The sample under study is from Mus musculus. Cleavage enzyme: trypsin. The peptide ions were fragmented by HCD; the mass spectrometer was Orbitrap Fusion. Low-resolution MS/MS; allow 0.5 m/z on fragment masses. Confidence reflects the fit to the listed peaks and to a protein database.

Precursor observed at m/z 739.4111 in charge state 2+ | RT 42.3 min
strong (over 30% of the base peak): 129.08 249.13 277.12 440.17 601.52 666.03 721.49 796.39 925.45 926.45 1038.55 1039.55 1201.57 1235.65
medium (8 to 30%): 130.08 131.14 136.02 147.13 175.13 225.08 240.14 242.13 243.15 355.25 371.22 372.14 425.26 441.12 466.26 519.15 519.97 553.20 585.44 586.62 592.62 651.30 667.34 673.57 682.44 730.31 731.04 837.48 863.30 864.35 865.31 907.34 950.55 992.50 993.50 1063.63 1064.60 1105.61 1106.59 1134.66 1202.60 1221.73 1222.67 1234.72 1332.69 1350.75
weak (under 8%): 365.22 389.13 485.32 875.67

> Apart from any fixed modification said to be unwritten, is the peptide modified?
No, none.

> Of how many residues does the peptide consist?
It has 13 residues.

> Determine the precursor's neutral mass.
1476.808 Da, obtained as 2 × (m/z − 1.00728).

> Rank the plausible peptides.
KQSALLWNATFAK [0.99]

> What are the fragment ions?
129.08 is y1-H2O | 147.13 is y1 | 240.14 is b2-NH3 | 365.22 is y3 | 466.26 is y4 | 651.30 is y6 | 730.31 is precursor-H2O²⁺ | 837.48 is y7 | 950.55 is y8 | 1063.63 is y9 | 1134.66 is y10 | 1221.73 is y11 | 1222.67 is y11 iso1 | 1332.69 is y12-NH3

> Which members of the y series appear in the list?
y1, y3, y4, y6, y7, y8, y9, y10 and y11.

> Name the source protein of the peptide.
Telomere-associated protein RIF1 (Rif1, Q6PR54), residues 926 to 938.

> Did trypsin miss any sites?
The enzyme failed to cut after K1, giving a count of 1.